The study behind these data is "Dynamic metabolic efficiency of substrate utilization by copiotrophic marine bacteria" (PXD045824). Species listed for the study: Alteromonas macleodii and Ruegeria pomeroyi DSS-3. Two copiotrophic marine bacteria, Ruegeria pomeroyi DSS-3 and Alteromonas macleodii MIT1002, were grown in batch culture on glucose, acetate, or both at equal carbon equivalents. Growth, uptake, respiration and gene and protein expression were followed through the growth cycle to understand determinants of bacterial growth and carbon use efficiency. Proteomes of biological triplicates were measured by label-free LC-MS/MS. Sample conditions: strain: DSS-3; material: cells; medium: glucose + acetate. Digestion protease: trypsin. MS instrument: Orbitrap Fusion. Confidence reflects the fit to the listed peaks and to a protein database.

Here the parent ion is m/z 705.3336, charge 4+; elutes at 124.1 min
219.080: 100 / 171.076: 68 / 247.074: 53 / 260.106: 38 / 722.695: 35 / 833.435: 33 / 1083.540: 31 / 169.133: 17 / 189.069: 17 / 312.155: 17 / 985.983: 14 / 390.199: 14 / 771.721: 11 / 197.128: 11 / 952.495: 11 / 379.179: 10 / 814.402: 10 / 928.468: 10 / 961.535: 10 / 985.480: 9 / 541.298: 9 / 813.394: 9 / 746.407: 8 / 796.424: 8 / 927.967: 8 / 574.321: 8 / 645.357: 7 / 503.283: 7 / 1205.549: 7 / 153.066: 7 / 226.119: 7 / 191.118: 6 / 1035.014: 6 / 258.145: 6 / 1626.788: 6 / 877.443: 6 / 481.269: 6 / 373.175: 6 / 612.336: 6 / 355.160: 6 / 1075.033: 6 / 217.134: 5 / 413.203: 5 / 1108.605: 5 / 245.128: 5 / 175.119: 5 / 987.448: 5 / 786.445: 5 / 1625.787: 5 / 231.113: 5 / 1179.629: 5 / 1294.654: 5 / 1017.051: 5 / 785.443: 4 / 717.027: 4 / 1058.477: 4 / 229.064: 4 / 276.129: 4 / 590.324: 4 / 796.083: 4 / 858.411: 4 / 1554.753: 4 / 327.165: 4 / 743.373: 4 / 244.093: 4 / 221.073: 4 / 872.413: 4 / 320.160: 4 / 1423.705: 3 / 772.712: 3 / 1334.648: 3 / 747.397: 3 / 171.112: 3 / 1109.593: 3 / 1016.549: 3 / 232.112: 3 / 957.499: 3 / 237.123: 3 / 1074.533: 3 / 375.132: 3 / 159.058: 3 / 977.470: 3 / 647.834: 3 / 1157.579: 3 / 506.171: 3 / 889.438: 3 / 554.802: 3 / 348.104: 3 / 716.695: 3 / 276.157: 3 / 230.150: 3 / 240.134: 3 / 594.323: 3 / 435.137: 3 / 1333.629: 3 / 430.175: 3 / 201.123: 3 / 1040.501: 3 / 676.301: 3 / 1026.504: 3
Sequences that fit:
* DMMGAFPVDTKAMEDAFKSTAALNEK, 0.99
Elemental formula: C121H192N30O41S3
Monoisotopic mass: 2817.3023 Da
Precursor error: +1.0 ppm
Taxon: Ruegeria pomeroyi
Precursor neutral mass: 2817.305 Da
Peak labels: 276.157 -> y2 +EK, 390.199 -> y3 +N, 503.283 -> y4 +L, 574.321 -> y5 +A, 645.357 -> y6 +A, 746.407 -> y7 +T, 833.435 -> y8 +S, 961.535 -> y9 +K, 481.269 -> y9(2+), 1108.605 -> y10 +F, 554.802 -> y10(2+), 1179.629 -> y11 +A, 590.324 -> y11(2+), 1294.654 -> y12 +D, 647.834 -> y12(2+), 1423.705 -> y13 +E, 1554.753 -> y14 +M, 1625.787 -> y15 +A, 813.394 -> y15(2+), 877.443 -> y16(2+) +K, 927.967 -> y17(2+) +T, 985.480 -> y18(2+) +D, 1035.014 -> y19(2+) +V, 1083.540 -> y20(2+) +P, 722.695 -> y20(3+), 771.721 -> y21(3+) +F, 814.402 -> y23(3+) +GA, 247.074 -> b2 +DM, 435.137 -> b4 +MG, 506.171 -> b5 +A, 258.145 -> y2-H2O, 373.175 -> y3-NH3, 1026.504 -> y19-NH3(2+), 1074.533 -> y20-H2O(2+), 1075.033 -> y20-NH3(2+), 229.064 -> b2-H2O, 219.080 -> a2, 169.133 -> internal PV-CO, 189.069 -> internal MG, 197.128 -> internal PV, 217.134 -> internal FP-CO, 230.150 -> internal TK, 244.093 -> internal NE, 245.128 -> internal FP, 260.106 -> internal MGA, 312.155 -> internal PVD, 413.203 -> internal PVDT, 541.298 -> internal PVDTK, 612.336 -> internal PVDTKA, 928.468 -> y17(2+) iso1, 985.983 -> y18(2+) iso1, 1626.788 -> y15 iso1